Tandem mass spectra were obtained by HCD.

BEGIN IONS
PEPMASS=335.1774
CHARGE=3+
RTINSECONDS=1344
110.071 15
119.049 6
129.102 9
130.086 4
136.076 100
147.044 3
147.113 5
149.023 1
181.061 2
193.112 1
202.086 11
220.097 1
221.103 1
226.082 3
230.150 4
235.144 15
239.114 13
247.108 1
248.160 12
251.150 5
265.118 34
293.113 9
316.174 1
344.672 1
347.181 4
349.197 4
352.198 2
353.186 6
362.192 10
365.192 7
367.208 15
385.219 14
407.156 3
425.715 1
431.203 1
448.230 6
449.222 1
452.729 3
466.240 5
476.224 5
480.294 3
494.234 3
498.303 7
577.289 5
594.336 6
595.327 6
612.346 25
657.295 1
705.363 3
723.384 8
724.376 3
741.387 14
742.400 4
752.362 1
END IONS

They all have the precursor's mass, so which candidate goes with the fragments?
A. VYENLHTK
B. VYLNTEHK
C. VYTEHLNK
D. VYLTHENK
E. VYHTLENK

VYENLHTK, option A. b and y ion matches: 8 for A, 3 for B, 3 for C, 3 for D and 3 for E.

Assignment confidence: 0.99
Assigned peaks:
- Imm-H, 110.071
- y1-H2O, 129.102
- y1-NH3, 130.086
- Imm-Y, 136.076
- y1, 147.113
- y3(2+), 193.112
- internal HT-H2O, 221.103
- y2-H2O, 230.150
- a2, 235.144
- internal HT, 239.114
- y2, 248.160
- internal LH, 251.150
- internal YE-CO, 265.118
- internal YE, 293.113
- internal LHT, 352.198
- y6-H2O(2+), 362.192
- internal NLH, 365.192
- y3-H2O, 367.208
- y3, 385.219
- internal YEN, 407.156
- y7(2+), 452.729
- internal NLHT, 466.240
- y4-H2O, 480.294
- internal ENLH, 494.234
- y4, 498.303
- y5-H2O, 594.336
- y5, 612.346
- y6-H2O, 723.384
- y6, 741.387